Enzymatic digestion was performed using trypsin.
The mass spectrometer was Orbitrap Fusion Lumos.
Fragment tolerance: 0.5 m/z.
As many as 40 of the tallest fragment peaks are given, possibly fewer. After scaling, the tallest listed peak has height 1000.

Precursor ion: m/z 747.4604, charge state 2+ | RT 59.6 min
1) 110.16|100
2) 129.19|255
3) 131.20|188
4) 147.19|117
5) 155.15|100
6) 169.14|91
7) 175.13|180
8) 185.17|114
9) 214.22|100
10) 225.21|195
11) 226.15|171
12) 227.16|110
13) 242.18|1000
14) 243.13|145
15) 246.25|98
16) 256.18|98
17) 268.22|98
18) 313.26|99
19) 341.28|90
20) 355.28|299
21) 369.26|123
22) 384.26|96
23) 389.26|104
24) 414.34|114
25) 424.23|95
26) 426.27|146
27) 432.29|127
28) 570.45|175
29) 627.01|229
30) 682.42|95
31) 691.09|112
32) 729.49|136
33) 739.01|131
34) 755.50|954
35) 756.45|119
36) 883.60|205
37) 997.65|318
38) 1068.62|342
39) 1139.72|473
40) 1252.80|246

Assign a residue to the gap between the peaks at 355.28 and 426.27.
A residue mass of 71.04, that of alanine (A), matches the observed gap of 70.99.

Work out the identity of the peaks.
y1 +R 175.13
y2 +A 246.25
y4 +SV 432.29
y7 +PLL 755.50
y8 +K 883.60
y9 +N 997.65
y10 +A 1068.62
y11 +A 1139.72
y11^2 570.45
y12 +I 1252.80
y12^2 627.01
y13^2 +Q 691.09
b2 +LQ 242.18
b3 +I 355.28
b4 +A 426.27
y4-H2O 414.34
y7-H2O^2 369.26
b2-NH3 225.21
a2 214.22
y7 13C 756.45

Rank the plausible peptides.
LQIAANKPLLSVAR - 99%

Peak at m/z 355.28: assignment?
m/z 355.28 represents b3, namely the first 3 residues (LQI), charge 1+.